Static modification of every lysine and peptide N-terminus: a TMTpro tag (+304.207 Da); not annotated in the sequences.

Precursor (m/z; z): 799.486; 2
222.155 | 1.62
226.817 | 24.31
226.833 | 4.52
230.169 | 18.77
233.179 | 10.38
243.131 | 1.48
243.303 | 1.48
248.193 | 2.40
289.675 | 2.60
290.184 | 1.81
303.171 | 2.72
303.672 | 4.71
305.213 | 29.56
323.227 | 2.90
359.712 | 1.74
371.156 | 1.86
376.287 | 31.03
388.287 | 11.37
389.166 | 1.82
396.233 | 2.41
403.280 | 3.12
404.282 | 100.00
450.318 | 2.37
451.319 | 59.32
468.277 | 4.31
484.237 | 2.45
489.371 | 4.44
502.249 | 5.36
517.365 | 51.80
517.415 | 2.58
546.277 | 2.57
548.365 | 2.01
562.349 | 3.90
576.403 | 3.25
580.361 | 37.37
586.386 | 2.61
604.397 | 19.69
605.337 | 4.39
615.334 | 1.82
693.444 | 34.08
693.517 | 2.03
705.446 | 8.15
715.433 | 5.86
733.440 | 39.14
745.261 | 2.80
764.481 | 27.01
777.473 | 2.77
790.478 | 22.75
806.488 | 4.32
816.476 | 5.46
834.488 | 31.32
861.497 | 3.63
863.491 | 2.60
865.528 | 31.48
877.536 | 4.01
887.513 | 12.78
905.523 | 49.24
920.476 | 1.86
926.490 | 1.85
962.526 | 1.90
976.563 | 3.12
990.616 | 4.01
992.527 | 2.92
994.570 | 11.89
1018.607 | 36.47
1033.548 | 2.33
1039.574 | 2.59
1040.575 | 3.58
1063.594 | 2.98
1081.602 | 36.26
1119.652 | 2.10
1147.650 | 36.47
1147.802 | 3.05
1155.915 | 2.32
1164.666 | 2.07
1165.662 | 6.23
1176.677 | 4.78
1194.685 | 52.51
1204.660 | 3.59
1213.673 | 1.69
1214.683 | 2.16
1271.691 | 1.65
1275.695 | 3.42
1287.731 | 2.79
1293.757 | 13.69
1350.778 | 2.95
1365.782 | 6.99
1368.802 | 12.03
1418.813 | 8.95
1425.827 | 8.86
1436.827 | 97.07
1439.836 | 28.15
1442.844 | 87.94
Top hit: VLSETALEK (confidence 99%)
Molecular formula: C59[13C]14H126N12[15N]4O22
Calculated mass: 1596.9584 Da
Share of listed intensity explained: 64%
Cleavages seen: 8 of 8
Source protein: Pyruvate dehydrogenase E1 component (ace, Q6MQR6)
Species: Bdellovibrio bacteriovorus
What each peak is: {"243.131": "internal-LE", "305.213": "cleaved tag", "376.287": "a1", "389.166": "internal-SETA", "404.282": "b1", "451.319": "y1", "489.371": "a2", "517.365": "b2", "562.349": "y2-H2O", "576.403": "a3", "580.361": "y2", "586.386": "b3-H2O", "604.397": "b3", "693.444": "y3", "705.446": "a4", "715.433": "b4-H2O", "733.440": "b4", "764.481": "y4", "790.478": "precursor-H2O++", "806.488": "a5", "816.476": "b5-H2O", "834.488": "b5", "865.528": "y5", "887.513": "b6-H2O", "905.523": "b6", "976.563": "y6-H2O", "990.616": "a7", "994.570": "y6", "1018.607": "b7", "1063.594": "y7-H2O", "1081.602": "y7", "1119.652": "a8", "1147.650": "b8", "1176.677": "y8-H2O", "1194.685": "y8"}

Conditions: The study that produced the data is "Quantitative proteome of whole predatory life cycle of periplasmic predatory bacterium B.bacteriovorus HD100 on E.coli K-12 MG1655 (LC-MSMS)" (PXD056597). The sample originates from Bdellovibrio bacteriovorus HD100. Cleaved with trypsin. The spectra were recorded on Orbitrap Fusion Lumos.